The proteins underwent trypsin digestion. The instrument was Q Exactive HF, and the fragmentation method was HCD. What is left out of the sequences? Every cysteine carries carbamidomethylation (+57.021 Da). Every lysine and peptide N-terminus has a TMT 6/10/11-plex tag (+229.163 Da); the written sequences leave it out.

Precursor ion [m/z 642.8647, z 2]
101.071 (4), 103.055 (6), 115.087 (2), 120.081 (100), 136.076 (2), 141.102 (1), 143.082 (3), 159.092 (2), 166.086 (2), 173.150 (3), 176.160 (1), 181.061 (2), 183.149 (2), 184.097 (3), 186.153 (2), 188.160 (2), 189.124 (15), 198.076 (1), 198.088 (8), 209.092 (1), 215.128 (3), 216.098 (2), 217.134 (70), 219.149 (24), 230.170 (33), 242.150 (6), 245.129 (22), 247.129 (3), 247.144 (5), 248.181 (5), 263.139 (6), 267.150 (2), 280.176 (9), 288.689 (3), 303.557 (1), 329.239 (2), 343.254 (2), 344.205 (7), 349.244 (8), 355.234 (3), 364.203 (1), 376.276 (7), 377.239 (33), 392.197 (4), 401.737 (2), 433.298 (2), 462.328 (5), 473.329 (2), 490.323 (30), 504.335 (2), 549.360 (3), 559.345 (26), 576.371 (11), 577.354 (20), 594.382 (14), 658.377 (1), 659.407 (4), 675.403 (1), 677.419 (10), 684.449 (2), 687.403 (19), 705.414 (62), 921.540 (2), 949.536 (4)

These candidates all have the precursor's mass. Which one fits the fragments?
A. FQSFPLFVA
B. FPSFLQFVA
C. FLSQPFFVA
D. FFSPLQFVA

C; FLSQPFFVA.

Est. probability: 99%
What each peak is:
- imm Q, 101.071
- imm F, 120.081
- y2, 189.124
- int(SQ-H2O), 198.088
- int(SQ), 216.098
- int(PF-CO), 217.134
- int(FV-CO), 219.149
- intact tag, 230.170
- int(PF), 245.129
- int(FV), 247.144
- a1, 349.244
- b1, 377.239
- int(PFF), 392.197
- a2, 462.328
- b2, 490.323
- a3, 549.360
- b3-H2O, 559.345
- b3, 577.354
- a4, 677.419
- b4-H2O, 687.403
- b4, 705.414
- a6, 921.540
- b6, 949.536